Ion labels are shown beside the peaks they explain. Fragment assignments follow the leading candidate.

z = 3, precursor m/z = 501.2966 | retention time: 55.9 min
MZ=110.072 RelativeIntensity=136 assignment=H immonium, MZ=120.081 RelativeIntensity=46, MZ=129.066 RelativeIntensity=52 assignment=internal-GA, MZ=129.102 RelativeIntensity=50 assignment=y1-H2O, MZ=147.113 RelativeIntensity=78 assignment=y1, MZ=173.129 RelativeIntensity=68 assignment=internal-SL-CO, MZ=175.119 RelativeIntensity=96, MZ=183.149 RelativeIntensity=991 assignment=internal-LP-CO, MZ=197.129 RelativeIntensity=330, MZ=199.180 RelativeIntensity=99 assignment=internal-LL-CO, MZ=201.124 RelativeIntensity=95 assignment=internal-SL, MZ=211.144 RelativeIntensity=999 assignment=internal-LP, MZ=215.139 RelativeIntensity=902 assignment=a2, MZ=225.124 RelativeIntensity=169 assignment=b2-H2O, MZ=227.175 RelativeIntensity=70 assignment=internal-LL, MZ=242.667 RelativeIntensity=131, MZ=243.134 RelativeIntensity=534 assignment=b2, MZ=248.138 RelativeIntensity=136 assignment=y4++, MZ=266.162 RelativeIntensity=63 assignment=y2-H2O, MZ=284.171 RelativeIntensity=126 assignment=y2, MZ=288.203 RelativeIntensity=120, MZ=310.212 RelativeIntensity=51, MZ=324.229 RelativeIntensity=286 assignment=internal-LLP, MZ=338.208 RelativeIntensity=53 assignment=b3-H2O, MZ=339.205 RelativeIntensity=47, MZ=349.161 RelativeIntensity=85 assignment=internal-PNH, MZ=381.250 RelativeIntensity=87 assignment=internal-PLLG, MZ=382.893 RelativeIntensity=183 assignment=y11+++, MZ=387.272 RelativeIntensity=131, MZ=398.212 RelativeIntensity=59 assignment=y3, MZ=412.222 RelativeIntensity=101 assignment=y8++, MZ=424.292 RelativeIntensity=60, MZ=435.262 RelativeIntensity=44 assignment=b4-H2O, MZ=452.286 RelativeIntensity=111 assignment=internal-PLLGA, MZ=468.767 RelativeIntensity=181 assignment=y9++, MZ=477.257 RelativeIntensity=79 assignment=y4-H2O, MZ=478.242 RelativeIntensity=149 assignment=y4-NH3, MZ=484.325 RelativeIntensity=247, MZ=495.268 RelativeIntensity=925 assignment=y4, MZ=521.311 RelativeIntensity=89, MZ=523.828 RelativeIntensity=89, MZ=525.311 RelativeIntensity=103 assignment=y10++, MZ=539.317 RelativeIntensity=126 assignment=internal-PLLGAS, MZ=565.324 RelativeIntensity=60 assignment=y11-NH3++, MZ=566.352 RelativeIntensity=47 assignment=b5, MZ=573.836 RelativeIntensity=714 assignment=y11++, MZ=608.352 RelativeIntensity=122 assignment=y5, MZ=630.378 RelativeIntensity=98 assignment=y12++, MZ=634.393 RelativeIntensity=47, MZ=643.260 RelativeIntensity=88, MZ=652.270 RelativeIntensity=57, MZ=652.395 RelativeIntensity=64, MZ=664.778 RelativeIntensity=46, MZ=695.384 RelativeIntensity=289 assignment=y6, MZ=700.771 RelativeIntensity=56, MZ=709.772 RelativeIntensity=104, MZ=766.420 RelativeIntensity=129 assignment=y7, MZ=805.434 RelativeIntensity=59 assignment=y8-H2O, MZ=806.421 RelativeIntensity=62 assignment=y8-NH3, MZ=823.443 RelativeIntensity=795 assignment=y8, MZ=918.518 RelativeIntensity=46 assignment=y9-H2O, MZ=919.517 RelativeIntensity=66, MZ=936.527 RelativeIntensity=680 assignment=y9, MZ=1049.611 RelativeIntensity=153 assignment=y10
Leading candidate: ELLPLLGASLPNHK [99%]
Modifications: none
Formula: C69H116N18O19
Error: +1.0 ppm
Bond coverage: 12 of 13
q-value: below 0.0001
Source protein: Uncharacterized protein (GPY51_18695, A0A6L9JNE2)
Residues: 166-179
Observed mass: 1500.868 Da
Order taken from the database: E1-L2

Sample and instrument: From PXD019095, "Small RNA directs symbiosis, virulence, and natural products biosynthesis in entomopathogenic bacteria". Source species: Photorhabdus laumondii. The study examines how the Hfq-dependent small RNA ArcZ controls specialized metabolite production in entomopathogenic bacteria by base-pairing with the mRNA of the repressor HexA. Label-free proteomics of bacterial cell pellets was used alongside transcriptomics to describe the regulon. Enzymatic digestion was performed using trypsin. Which instrument? Q Exactive.